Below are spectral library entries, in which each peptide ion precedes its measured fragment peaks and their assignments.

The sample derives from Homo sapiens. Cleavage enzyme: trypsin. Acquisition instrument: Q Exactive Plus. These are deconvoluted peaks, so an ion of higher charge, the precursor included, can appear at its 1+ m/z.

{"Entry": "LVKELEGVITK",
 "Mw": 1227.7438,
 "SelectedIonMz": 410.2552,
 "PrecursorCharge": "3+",
 "mass": [102.0553,120.0810,129.1023,130.0861,136.0756,147.1128,158.6765,185.1647,187.1440,213.1600,215.1386,228.1706,230.1498,233.1647,240.1339,248.1603,261.1592,278.1962,296.0620,361.2443,371.2282,399.2246,462.2906,470.2963,499.7967,500.2842,517.3346,549.3306,561.3605,583.3809,628.3654,634.6813,646.3751,708.4274,759.4608,769.4426,870.4890,888.5024,1016.5991,1115.6697],
 "rel": [13,22,100,12,30,31,7,49,6,13,6,10,10,27,8,47,13,19,30,44,10,5,7,9,13,20,49,7,40,7,10,5,17,21,23,15,12,44,83,50],
 "ion": ["imm. E","","y1-H2O+","y1-NH3+","","y1+","","a2+","IT-CO internal","b2+","IT internal","VK internal","y2-H2O+","","","y2+","","","","y3+","y7-H2O++","LEGV internal","","b4+","y9-H2O++","y9-NH3++","y5+","y10-H2O++","","b5+","y6-H2O+","","y6+","","y7+","b7+","y8-H2O+","y8+","y9+","y10+"]}
Probability: 99%

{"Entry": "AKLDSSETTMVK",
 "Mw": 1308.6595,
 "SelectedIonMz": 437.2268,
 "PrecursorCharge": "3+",
 "mass": [102.0554,104.0531,110.0717,129.1024,130.0864,131.1178,136.0756,147.1128,175.1190,183.1130,197.1279,210.0251,210.9504,212.9468,229.1000,246.1806,276.1661,329.6781,377.2224,389.2494,428.2488,428.7088,432.2583,471.2621,478.2686,490.3004,512.2911,526.2863,544.2809,562.2914,579.3167,602.3135,662.3091,708.3573,744.3868,757.4681,872.4927,1052.5513,1179.6101,1213.6945],
 "rel": [13,5,12,37,6,4,9,8,16,8,6,7,10,6,6,9,5,6,6,6,7,13,6,6,10,13,5,9,6,5,21,4,7,6,5,14,100,14,9,17],
 "ion": ["imm. E","imm. M","","y1-H2O+","y1-NH3+","","","y1+","","b2-NH3+","","","","","","y2+","","","y3+","","b4+","","","","y4+","","","","","y5-NH3+","y5+","b6+","","y6+","","","","","",""]}
Probability: 99%

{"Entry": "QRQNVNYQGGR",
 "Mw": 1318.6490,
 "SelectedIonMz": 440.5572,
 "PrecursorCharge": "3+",
 "mass": [129.1024,136.0758,158.8125,158.9642,175.1204,277.1393,282.6483,289.1619,291.1579,294.1679,299.6732,312.1779,316.6557,318.8840,324.9668,346.8897,360.9756,390.8643,404.8055,409.8594,412.8250,417.2213,417.8837,423.2491,434.5565,434.8858,485.9120,527.2701,540.8128,572.2827,580.2857,588.2941,618.3144,626.3381,632.2969,635.2795,694.3281,930.7530,1319.6748,1338.0135],
 "rel": [45,31,16,100,7,7,5,37,5,13,9,70,6,19,5,8,39,8,32,8,9,30,9,12,6,14,9,45,8,5,27,11,8,5,5,19,31,5,52,5],
 "ion": ["","imm. Y","","","y1+","","","y3+","","","","","","","","","","","","","","y4+","","","p-H2O+++","p-NH3+++","","b4+","","","y5+","","","b5+","","","y6+","","",""]}
Probability: 99%